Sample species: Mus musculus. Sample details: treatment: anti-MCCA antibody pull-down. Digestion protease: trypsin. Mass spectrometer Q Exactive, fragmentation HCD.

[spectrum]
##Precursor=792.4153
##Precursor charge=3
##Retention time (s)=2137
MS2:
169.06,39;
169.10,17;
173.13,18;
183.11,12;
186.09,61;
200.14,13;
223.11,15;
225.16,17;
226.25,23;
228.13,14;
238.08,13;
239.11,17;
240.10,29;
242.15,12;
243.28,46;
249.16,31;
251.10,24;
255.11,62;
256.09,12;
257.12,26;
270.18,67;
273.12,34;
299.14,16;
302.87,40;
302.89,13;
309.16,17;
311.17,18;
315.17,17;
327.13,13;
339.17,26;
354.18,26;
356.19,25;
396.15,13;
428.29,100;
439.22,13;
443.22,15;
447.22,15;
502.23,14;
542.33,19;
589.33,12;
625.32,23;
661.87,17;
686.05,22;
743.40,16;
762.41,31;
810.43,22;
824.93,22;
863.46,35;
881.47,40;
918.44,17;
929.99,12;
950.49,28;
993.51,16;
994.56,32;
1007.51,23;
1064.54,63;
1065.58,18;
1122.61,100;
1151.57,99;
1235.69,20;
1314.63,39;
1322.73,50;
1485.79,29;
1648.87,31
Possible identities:
1. GQSVQQVYYSIGALAK[Carbamidomethyl]SVYEK - fairly confident, 90%
Mods: carbamidomethylation on K16 | Formula: C107H167N27O34 | Precursor mass error: +3.0 ppm | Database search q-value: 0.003 | Protein: Myosin-6 (Myh6, Q02566) | Residues: 415-435 | Measured neutral mass: 2374.224 Da | Residues the ladder does not order: G1-Q2, V4-V7, S17-V18, Y19-K21
Annotation: 169.06 (b2-17); 186.09 (b2); 200.14 (int VQ-28); 223.11 (int YS-28); 228.13 (int VQ); 242.15 (int IGA); 251.10 (int YS); 255.11 (b3-18); 256.09 (b3-17); 257.12 (int QQ); 273.12 (b3); 299.14 (int YY-28); 315.17 (int QSV); 327.13 (int YY); 354.18 (b4-18); 356.19 (int VQQ); 439.22 (y3); 443.22 (int QSVQ); 625.32 (y5); 661.87 (y12(2+)); 743.40 (y13(2+)); 810.43 (y6); 824.93 (y14(2+)); 863.46 (y7-18); 881.47 (y7); 929.99 (y16-17(2+)); 993.51 (y17-18(2+)); 994.56 (y8); 1065.58 (y9); 1122.61 (y10); 1235.69 (y11); 1322.73 (y12); 1485.79 (y13); 1648.87 (y14)